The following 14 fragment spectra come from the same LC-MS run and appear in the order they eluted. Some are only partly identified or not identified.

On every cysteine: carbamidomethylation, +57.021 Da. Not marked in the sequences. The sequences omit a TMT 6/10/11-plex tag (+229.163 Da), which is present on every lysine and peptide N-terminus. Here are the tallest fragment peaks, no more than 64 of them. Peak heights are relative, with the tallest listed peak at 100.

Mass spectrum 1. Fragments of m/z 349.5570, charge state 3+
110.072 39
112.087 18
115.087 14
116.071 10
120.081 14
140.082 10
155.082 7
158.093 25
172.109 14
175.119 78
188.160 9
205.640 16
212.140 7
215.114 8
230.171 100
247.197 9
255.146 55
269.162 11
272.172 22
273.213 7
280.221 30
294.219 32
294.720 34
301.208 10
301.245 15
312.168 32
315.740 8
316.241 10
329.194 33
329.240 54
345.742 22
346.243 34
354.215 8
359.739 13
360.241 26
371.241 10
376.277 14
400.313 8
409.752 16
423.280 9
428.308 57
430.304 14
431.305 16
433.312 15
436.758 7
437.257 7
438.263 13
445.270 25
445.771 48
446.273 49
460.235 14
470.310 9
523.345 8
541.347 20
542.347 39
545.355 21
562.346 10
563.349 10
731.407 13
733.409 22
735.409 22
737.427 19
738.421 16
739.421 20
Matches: no confident match

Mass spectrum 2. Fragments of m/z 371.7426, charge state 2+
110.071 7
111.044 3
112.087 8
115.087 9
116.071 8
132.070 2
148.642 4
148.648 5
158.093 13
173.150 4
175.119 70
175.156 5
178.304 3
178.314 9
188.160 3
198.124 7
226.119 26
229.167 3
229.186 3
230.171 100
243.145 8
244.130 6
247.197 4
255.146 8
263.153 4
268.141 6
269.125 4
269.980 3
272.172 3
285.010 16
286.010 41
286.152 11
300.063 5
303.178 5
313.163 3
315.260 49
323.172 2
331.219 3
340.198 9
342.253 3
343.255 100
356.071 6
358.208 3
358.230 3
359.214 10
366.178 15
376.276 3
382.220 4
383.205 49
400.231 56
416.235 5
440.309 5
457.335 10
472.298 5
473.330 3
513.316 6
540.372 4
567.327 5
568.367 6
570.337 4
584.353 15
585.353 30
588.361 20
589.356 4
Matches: unidentified

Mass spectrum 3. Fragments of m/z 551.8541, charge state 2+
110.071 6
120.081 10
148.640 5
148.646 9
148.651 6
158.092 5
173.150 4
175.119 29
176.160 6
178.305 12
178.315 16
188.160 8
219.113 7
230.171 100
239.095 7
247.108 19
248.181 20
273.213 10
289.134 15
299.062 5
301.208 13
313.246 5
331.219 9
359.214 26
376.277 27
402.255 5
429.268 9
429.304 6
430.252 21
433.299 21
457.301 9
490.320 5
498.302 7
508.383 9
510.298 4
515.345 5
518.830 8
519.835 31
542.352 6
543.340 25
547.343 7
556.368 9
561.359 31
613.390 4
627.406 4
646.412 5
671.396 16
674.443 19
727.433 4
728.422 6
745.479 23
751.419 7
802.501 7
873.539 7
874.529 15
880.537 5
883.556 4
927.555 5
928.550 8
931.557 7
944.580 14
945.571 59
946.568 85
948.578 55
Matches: {"AGVVNGK": "85%"}
Annotated peaks: 376.277 y1, 433.299 y2, 547.343 y3, 646.412 y4, 745.479 y5, 802.501 y6, 301.208 b1, 457.301 b3, 556.368 b4, 727.433 b6, 273.213 a1, 429.304 a3, 543.340 p-NH3(2+), 230.171 tag ion

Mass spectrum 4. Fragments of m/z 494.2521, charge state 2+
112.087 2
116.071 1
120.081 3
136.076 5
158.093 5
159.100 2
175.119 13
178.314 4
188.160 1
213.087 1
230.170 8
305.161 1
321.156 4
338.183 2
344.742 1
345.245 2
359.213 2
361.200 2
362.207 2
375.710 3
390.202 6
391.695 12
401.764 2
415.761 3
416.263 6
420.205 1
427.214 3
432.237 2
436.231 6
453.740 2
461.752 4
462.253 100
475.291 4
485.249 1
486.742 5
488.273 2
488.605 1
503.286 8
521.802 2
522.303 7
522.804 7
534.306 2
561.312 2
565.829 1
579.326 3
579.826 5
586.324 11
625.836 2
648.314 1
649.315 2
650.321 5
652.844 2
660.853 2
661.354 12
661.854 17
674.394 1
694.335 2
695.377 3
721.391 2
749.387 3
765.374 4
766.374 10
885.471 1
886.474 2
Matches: no reliable match

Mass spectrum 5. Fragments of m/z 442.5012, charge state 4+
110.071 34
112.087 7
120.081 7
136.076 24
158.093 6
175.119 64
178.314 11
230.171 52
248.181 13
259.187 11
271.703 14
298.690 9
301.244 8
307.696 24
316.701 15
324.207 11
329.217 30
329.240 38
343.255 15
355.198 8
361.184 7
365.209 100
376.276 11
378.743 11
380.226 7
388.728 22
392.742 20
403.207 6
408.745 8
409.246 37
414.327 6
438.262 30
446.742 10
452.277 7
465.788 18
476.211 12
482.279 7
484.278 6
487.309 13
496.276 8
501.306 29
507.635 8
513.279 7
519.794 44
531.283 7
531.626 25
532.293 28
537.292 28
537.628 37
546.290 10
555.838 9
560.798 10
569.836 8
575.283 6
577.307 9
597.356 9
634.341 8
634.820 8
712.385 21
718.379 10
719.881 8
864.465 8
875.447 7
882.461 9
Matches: none found

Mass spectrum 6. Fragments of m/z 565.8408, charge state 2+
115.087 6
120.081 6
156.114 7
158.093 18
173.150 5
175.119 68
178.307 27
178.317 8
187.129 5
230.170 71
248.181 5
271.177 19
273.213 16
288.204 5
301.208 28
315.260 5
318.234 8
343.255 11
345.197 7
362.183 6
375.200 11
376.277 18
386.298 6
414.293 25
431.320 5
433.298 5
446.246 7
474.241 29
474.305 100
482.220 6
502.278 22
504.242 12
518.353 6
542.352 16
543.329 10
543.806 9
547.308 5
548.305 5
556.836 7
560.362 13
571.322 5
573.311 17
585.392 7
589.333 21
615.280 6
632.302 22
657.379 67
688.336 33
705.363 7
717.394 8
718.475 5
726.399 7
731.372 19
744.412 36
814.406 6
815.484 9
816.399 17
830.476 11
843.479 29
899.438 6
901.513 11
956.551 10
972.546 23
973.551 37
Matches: {"ALESVNLR": "50%", "ALESNVLR": "5%"}
Annotated peaks, taking the likeliest candidate: 175.119 y1, 288.204 y2, 717.394 y6, 830.476 y7, 301.208 b1, 414.293 b2, 543.329 b3, 843.479 b6, 158.093 y1-NH3, 271.177 y2-NH3, 571.322 y5-NH3, 273.213 a1, 386.298 a2, 815.484 a6, 556.836 p-H2O(2+), 230.170 tag ion
Probably mixed in: DEVDQM(ox)VQEAER [z=3] - 375.200 y3, 474.241 b2, 504.242 y4, 573.311 b3, 632.302 y5, 688.336 b4, 731.372 y6, 816.399 b5

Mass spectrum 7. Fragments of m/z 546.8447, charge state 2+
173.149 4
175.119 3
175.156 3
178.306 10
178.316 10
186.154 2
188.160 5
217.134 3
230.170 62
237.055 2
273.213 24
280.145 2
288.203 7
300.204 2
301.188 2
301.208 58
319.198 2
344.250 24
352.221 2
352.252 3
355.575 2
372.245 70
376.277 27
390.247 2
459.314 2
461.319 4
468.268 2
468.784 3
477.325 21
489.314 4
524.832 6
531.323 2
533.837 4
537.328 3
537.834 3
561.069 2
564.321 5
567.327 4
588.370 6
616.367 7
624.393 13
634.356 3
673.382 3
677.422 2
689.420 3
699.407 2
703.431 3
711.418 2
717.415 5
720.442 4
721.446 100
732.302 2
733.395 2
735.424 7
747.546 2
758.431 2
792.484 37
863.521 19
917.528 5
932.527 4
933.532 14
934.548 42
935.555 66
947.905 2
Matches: none found

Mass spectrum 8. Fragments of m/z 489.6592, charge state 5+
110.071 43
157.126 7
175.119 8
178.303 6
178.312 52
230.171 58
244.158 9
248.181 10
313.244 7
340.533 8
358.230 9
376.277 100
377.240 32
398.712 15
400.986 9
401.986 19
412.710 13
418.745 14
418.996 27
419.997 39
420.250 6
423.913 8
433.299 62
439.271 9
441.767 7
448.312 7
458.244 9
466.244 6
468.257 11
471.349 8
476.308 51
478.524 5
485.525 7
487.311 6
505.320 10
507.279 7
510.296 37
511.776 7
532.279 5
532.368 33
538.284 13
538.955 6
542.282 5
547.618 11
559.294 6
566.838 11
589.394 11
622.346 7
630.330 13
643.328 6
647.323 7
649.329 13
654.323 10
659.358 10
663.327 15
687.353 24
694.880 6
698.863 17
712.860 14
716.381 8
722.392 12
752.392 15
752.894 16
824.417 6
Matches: {"FVLTTHHHWDHAGGNEK": "85%"}
Annotated peaks: 376.277 y1, 505.320 y2, 377.240 b1, 476.308 b2, 589.394 b3, 694.880 b9(2+), 752.392 b10(2+), 547.618 b11(3+), 647.323 b15(3+), 487.311 y2-H2O, 244.158 y2-H2O(2+), 659.358 y4-NH3, 716.381 y5-NH3, 448.312 a2, 110.071 imm(H), 230.171 tag ion, 752.894 b10(2+) M+1

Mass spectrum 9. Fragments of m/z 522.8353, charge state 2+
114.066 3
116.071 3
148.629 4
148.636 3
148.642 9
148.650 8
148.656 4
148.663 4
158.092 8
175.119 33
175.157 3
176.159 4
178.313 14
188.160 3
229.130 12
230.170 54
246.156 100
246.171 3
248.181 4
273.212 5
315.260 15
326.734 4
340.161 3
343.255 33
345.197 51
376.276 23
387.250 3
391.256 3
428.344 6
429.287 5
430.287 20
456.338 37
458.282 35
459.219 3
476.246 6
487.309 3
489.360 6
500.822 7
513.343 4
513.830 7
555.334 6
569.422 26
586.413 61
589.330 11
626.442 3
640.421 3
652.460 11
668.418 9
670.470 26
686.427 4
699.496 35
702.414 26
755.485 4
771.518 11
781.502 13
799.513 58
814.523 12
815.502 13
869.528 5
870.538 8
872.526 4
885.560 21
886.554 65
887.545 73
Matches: {"LIITEAR": "85%"}
Annotated peaks: 175.119 y1, 246.156 y2, 476.246 y4, 589.330 y5, 702.414 y6, 343.255 b1, 456.338 b2, 569.422 b3, 670.470 b4, 799.513 b5, 158.092 y1-NH3, 229.130 y2-NH3, 459.219 y4-NH3, 652.460 b4-H2O, 781.502 b5-H2O, 315.260 a1, 428.344 a2, 771.518 a5, 513.830 p-H2O(2+), 230.170 tag ion

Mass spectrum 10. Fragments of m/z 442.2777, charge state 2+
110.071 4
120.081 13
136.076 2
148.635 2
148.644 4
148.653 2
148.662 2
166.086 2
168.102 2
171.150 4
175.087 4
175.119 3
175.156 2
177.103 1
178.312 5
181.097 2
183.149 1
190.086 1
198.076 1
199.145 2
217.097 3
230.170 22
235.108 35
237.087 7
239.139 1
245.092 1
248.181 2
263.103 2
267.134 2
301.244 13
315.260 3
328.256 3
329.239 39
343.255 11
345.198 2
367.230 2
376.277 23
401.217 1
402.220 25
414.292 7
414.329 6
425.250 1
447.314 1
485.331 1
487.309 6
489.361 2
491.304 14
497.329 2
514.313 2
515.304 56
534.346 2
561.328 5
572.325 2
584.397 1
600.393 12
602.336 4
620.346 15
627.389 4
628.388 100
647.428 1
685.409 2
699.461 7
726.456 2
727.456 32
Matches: no peptide assigned

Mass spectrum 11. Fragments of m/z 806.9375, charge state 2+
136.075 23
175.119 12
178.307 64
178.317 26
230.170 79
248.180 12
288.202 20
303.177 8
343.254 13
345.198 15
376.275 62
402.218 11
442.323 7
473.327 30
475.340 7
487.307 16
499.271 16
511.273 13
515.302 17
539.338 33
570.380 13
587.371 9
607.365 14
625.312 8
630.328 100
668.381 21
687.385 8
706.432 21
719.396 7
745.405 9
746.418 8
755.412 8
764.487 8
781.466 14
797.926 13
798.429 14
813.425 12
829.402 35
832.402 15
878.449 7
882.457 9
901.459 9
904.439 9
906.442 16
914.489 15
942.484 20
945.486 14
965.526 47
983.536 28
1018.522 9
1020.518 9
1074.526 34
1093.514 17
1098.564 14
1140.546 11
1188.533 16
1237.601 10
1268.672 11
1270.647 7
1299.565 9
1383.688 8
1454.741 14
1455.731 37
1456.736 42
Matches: {"DGIDEFMSLK": "70%"}
Annotated peaks: 376.275 y1, 983.536 y6, 1098.564 y7, 1268.672 y9, 345.198 b1, 402.218 b2, 515.302 b3, 630.328 b4, 906.442 b6, 1237.601 b9, 965.526 y6-H2O, 487.307 a3, 878.449 a6, 797.926 p-H2O(2+), 798.429 p-NH3(2+), 230.170 tag ion

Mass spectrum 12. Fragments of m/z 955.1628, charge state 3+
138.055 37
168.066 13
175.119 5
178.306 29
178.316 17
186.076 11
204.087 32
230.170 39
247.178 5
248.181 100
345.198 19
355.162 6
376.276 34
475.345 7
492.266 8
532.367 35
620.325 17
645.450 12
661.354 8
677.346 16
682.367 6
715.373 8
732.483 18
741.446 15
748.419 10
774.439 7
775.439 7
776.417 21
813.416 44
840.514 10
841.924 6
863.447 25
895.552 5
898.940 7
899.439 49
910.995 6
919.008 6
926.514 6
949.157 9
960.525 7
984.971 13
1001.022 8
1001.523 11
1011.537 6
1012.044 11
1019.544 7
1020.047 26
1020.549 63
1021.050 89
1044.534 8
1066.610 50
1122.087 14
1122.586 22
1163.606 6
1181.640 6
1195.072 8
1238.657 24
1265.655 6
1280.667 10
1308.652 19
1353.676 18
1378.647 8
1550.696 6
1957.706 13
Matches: unassigned

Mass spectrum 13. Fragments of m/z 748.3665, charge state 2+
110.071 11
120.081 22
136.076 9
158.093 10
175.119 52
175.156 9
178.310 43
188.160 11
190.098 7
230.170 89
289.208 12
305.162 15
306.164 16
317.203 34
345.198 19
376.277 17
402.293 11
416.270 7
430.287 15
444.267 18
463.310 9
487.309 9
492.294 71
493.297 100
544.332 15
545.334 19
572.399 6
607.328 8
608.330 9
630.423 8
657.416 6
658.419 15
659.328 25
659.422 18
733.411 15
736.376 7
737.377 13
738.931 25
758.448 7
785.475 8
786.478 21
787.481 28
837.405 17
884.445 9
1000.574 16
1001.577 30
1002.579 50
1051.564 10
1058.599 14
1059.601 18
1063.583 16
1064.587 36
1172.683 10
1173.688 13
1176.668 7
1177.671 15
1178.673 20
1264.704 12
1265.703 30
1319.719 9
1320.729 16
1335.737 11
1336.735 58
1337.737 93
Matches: {"VDFMDWGPGSR": "30%"}
Annotated peaks: 175.119 y1, 659.328 y6, 444.267 b2, 837.405 b5, 158.093 y1-NH3, 416.270 a2, 120.081 imm(F), 230.170 tag ion

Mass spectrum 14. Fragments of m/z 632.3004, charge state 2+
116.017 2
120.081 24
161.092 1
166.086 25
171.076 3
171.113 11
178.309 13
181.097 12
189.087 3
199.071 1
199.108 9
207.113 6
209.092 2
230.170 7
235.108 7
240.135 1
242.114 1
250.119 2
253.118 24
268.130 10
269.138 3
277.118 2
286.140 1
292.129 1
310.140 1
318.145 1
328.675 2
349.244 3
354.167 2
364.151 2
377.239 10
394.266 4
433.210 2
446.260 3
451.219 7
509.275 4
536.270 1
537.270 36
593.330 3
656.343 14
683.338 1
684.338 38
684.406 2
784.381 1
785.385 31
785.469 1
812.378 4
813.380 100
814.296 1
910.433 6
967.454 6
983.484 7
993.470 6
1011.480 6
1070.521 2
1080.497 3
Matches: no reliable match

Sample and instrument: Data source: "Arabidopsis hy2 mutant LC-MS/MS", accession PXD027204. Sampled organism(s): Arabidopsis thaliana. Seedlings lysed in urea/SDS buffer, FASP digestion, TMT6 labelling, offline pre-fractionation on Ultimate 3000, nano-LC-MS/MS on Orbitrap Fusion Lumos with EASY-nLC; Proteome Discoverer 2.1 and Scaffold Q+. Sample details: strain: Col-4; material: seedlings; genotype: wild type; medium: half-strength Murashige and Skoog, 1% sucrose, agar; fraction: 5. Peptides were generated by digestion with trypsin. Note that the data were acquired on Orbitrap Fusion Lumos with HCD fragmentation.